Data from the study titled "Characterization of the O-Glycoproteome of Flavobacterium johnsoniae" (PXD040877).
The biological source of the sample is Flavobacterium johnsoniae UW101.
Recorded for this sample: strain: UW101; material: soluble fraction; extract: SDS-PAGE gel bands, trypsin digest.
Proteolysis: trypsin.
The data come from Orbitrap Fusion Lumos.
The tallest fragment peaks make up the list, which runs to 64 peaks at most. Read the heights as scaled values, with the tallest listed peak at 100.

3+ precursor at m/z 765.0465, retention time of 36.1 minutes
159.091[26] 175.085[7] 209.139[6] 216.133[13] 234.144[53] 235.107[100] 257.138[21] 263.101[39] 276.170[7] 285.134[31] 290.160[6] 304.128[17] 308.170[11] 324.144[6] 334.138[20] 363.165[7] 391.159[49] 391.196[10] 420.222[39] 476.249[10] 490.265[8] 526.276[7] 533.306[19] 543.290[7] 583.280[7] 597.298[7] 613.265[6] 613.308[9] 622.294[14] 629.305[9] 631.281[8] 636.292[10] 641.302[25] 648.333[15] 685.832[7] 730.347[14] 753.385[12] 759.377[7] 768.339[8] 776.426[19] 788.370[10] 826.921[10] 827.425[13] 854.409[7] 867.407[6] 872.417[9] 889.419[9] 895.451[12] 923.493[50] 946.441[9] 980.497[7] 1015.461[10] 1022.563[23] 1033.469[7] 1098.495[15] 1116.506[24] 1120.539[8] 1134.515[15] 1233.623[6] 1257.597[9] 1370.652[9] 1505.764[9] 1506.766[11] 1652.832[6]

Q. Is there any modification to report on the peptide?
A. Modifications to report: none.

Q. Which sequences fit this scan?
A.
  DFAGIHFTGSTHVFKDIWSK (0.99)

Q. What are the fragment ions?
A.
234.144 → y2+
420.222 → y3+
533.306 → y4+
648.333 → y5+
776.426 → y6+
923.493 → y7+
1022.563 → y8+
1505.764 → y13+
753.385 → y13++
1652.832 → y14+
826.921 → y14++
895.451 → y15++
980.497 → y17++
263.101 → b2+
334.138 → b3+
391.159 → b4+
641.302 → b6+
788.370 → b7+
889.419 → b8+
946.441 → b9+
1033.469 → b10+
1134.515 → b11+
636.292 → b12++
1370.652 → b13+
685.832 → b13++
216.133 → y2-H2O+
1015.461 → b10-H2O+
1116.506 → b11-H2O+
235.107 → a2+
363.165 → a4+
613.308 → a6+
257.138 → int HF-CO
276.170 → int FK
285.134 → int HF
308.170 → int GIH
391.196 → int FKD
490.265 → int VFKD
543.290 → int KDIW
159.091 → imm W
827.425 → y14++ isotope
1506.766 → y13+ isotope

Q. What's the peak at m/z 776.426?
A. The peak at m/z 776.426 is y6+: the last 6 residues (KDIWSK), charge 1+.

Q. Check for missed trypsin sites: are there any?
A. Number missed: 1, directly after K15.